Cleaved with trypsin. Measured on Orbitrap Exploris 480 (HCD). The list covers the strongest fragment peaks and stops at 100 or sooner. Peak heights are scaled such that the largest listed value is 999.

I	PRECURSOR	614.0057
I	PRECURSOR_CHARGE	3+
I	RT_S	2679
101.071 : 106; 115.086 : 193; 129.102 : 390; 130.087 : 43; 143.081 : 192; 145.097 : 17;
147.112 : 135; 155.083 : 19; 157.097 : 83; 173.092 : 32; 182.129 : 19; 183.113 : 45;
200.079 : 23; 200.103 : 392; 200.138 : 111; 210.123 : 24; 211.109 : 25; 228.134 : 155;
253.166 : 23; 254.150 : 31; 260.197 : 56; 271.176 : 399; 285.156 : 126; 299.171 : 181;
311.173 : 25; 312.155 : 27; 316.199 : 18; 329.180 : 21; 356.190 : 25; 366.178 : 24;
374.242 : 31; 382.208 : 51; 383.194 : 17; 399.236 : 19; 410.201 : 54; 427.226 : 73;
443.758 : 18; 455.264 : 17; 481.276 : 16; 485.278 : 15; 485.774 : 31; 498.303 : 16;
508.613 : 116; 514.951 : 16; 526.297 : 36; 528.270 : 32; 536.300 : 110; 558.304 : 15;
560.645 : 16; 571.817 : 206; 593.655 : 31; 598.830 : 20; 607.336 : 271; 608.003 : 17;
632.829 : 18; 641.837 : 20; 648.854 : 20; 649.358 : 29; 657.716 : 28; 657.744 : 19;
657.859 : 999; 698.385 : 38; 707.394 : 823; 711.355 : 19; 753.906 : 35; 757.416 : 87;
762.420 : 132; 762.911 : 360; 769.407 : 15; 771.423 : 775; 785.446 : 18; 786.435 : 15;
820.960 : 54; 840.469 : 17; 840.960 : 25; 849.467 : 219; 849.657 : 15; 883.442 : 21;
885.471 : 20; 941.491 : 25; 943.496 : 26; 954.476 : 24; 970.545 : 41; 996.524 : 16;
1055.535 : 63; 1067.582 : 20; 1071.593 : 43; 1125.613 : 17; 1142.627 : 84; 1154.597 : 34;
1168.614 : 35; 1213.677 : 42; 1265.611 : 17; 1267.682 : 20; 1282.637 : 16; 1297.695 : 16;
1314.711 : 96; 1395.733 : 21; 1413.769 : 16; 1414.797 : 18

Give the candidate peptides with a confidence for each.
AAGVQVTAATGRPGASANIK - secure, 99%

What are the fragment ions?
y1: 147.112
y2: 260.197
y3: 374.242
y8: 757.416
y10: 970.545
y10^2: 485.774
y11: 1071.593
y11^2: 536.300
y12: 1142.627
y12^2: 571.817
y13^2: 607.336
y14: 1314.711
y14^2: 657.859
y15: 1413.769
y15^2: 707.394
y16^2: 771.423
y17^2: 820.960
y18^2: 849.467
b2: 143.081
b3: 200.103
b4: 299.171
b5: 427.226
b6: 526.297
b8: 698.385
b16: 1395.733
y1-H2O: 129.102
y1-NH3: 130.087
y14-NH3: 1297.695
y14-H2O^2: 648.854
y16-H2O^2: 762.420
y16-NH3^2: 762.911
y18-H2O^2: 840.469
y18-NH3^2: 840.960
b5-NH3: 410.201
a2: 115.086
a4: 271.176
a5: 399.236
a6: 498.303
p-H2O^3: 608.003
int(TA-CO): 145.097
int(PG): 155.083
int(GV): 157.097
int(TA): 173.092
int(VQ-CO): 200.138
int(VQ): 228.134
int(GVQ): 285.156
int(QVT-H2O): 311.173
int(QVT): 329.180
int(AGVQ): 356.190
immonium Q: 101.071
y14-H2O^2 isotope: 649.358

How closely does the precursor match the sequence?
Theory gives m/z 614.0060; the error is then -0.5 ppm.

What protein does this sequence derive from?
TonB-dependent receptor (DWX27_11340, A0AAQ0LMB8, Bacteroides intestinalis), residues 146 to 165 (shared; other genes: 4).